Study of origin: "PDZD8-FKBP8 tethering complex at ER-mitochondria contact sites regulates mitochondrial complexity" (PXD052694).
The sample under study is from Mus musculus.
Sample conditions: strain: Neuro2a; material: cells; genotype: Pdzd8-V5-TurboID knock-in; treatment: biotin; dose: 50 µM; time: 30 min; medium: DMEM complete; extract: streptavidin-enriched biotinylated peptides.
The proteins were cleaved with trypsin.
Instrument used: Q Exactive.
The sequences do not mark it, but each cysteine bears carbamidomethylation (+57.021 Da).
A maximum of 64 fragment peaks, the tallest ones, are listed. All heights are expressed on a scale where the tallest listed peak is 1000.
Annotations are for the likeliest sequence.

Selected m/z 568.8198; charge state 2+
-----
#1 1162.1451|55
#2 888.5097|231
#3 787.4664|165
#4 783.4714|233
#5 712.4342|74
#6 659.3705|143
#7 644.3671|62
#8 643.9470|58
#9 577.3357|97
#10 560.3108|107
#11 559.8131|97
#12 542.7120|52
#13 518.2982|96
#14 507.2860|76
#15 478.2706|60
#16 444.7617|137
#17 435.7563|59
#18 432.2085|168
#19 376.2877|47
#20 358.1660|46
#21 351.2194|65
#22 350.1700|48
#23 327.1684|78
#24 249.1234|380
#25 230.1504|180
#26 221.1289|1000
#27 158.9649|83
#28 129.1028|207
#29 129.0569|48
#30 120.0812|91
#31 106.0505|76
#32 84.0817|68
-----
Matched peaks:
y5 659.3705
y6 787.4664
y7 888.5097
y7 2+ 444.7617
y8 2+ 518.2982
b2 249.1234
b3 350.1700
b4 478.2706
y7-H2O 2+ 435.7563
a2 221.1289
precursor-H2O 2+ 559.8131
precursor-NH3 2+ 560.3108
internal-TK 230.1504
immonium K-NH3 84.0817
immonium F 120.0812
ID: TFTKWINAR [0.80]
Measured neutral mass: 1135.625 Da